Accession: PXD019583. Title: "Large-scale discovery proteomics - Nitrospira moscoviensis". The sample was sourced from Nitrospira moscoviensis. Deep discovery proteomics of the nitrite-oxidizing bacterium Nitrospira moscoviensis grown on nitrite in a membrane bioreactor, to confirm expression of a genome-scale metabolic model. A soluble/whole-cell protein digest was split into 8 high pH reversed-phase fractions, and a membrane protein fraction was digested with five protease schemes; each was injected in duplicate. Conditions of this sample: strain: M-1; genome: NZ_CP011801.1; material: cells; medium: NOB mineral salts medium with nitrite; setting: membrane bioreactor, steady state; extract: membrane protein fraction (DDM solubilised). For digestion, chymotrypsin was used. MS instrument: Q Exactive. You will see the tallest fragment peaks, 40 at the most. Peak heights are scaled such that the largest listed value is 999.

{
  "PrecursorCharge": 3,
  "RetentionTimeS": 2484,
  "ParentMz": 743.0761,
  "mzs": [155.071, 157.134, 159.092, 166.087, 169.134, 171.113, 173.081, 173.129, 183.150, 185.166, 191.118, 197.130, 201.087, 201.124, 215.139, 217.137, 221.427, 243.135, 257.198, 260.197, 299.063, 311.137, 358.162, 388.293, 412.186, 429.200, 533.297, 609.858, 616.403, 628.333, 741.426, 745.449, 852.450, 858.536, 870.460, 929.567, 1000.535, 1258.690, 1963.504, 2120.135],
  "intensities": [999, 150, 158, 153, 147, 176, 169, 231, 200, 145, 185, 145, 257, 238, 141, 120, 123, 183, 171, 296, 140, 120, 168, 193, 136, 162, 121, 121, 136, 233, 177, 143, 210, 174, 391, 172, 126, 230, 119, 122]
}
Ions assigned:
y2 +KL	260.197
y3 +K	388.293
y5 +DL	616.403
y6 +E	745.449
y7 +L	858.536
y8 +A	929.567
y11 +AEE	1258.690
b6	628.333
b7 +L	741.426
b8 +E	870.460
b3-H2O	311.137
b4-H2O	412.186
b8-H2O	852.450
int(LED)	358.162
int(EVAE)	429.200
ID: [Formyl]-DGKTVVLEVAEEALEDLKKL
Confidence in the match: 0.80